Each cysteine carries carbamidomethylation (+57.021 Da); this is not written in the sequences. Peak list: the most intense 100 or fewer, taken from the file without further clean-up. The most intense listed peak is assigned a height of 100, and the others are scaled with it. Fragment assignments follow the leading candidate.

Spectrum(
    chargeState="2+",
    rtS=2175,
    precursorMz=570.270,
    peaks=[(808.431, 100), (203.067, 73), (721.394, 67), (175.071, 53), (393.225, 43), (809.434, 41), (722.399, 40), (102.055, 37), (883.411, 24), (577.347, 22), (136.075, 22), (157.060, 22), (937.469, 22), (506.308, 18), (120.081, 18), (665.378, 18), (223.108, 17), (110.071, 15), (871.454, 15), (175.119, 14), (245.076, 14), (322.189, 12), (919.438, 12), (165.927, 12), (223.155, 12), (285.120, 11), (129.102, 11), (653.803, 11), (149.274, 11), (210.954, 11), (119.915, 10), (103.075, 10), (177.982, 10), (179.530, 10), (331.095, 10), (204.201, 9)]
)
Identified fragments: 175.119 y1 +R | 322.189 y2 +F | 393.225 y3 +A | 506.308 y4 +I | 577.347 y5 +A | 721.394 y7 +GS | 808.431 y8 +S | 937.469 y9 +E | 203.067 b2 +SD | 175.071 a2 | 245.076 int DE | 102.055 imm E | 120.081 imm F | 722.399 y7 iso1 | 809.434 y8 iso1
Suggested sequence: SDESGSAIAFR
Estimated probability: 0.99
Could also be: none
Cleavages seen: 8 of 10
Neutral mass: 1138.525 Da

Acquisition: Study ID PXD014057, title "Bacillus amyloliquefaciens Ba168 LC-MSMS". Taxon: Bacillus amyloliquefaciens. Shotgun proteomic profiling of the secreted proteins of the biocontrol strain Bacillus amyloliquefaciens Ba168 to identify antimicrobial proteins active against apple blue mold (Penicillium expansum). A single culture supernatant protein sample was analysed; no comparative groups. Recorded for this sample: strain: Ba168 (CGMCC 6462); material: culture supernatant proteins; medium: inorganic nitrogen medium (glucose, ammonium sulfate); time: 72 h; extract: ammonium sulfate precipitate, tryptic digest. Protein cleavage by trypsin. The instrument in this experiment was Q Exactive.